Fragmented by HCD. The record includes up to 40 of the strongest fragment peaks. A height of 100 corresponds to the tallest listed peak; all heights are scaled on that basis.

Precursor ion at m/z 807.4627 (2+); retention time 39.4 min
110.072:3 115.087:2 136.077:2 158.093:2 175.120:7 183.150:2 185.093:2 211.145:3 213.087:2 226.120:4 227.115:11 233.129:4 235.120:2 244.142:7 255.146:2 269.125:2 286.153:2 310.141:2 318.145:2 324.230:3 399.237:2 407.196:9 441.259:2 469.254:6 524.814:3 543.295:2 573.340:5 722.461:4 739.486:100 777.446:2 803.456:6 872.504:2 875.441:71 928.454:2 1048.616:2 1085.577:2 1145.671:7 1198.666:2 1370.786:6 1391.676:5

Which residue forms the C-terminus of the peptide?
Arginine, i.e. R.

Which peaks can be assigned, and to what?
y6	739.486
b8	875.441
b2-17	227.115
int(PPPD)	407.196
y1	175.120
b2	244.142
y10	1145.671
b4	469.254
y12	1370.786
y10(2+)	573.340
int(PQ)	226.120
y6-17	722.461
int(PLL)	324.230
y9(2+)	524.814
int(PL)	211.145
int(PPD)	310.141
int(PD-28)	185.093
int(PL-28)	183.150
a4	441.259
b11	1198.666
b10(2+)	543.295
y2-17	286.153
y3-17	399.237
b10	1085.577
y1-17	158.093
y9	1048.616
int(PD)	213.087

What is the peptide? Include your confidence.
SRPQPPPDPLLLQR, 0.99

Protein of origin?
Fermitin family homolog 3 (FERMT3, Q86UX7), residues 199 to 212.

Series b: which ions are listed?
b2, b4, b8, b10 and b11.

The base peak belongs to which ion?
At m/z 739.486: y6, corresponding to the last 6 residues (PLLLQR), charge 1+.